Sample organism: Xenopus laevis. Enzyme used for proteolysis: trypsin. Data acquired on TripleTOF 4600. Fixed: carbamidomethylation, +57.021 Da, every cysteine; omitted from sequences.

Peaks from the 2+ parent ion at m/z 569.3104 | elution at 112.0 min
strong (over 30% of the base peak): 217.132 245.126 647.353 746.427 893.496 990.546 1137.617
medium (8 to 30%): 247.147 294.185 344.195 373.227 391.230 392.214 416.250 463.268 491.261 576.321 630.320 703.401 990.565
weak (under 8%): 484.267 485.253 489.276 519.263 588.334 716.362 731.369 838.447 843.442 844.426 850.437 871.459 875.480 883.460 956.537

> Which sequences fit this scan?
1. FPFVAGQPFK - 99%

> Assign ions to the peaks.
y2 = 294.185, y3 = 391.230, y5 = 576.321, y6 = 647.353, y7 = 746.427, y8 = 893.496, y9 = 990.546, b2 = 245.126, b4 = 491.261, b8 = 844.426, y3-H2O = 373.227, y6-NH3 = 630.320, a2 = 217.132, a4 = 463.268, precursor = 1137.617, internal-FV = 247.147, internal-PFV = 344.195

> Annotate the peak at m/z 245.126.
The peak at m/z 245.126 belongs to b2, i.e. the first 2 residues (FP), charge 1+.

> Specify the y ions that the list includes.
y2, y3, y5, y6, y7, y8 and y9.